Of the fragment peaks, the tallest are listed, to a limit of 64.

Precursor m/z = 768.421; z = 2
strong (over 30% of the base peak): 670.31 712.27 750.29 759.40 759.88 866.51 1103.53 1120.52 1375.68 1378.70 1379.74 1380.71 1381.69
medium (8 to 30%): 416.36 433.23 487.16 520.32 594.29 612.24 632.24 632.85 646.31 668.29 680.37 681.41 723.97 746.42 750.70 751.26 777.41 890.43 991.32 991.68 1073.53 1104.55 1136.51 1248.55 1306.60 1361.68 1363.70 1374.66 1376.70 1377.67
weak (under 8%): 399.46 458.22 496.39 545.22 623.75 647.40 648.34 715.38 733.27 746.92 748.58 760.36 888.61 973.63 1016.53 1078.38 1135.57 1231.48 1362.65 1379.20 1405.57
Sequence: [TMTpro]-QSQELTEQLR
Conf.: 0.99
Calculated monoisotopic mass: 1534.8276 Da | Bond coverage: 9 of 9 | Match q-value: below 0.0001 | Neutral mass: 1534.827 Da
What each peak is: y3 (416.36), b1 (433.23), b2 (520.32), y4 (545.22), y5 (646.31), y5 iso1 (647.40), b3 (648.34), b4 (777.41), b5 (890.43), b6-H2O (973.63), y8 (1016.53), y9 (1103.53), y9 iso1 (1104.55), b7 (1120.52), b8-NH3 (1231.48), b8 (1248.55), b9 (1361.68), b9 iso1 (1362.65)

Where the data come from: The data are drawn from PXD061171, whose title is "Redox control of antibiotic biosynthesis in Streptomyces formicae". Sampled organism(s): Streptomyces formicae. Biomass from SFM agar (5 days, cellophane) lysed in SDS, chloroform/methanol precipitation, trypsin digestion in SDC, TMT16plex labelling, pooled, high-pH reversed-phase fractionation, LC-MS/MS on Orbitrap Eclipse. Recorded for this sample: material: whole-cell biomass; medium: SFM agar; time: 5 days growth. The proteins had been digested by trypsin. Recorded with CID fragmentation (instrument: Orbitrap Eclipse). Expect fragment mass errors of up to 0.5 m/z.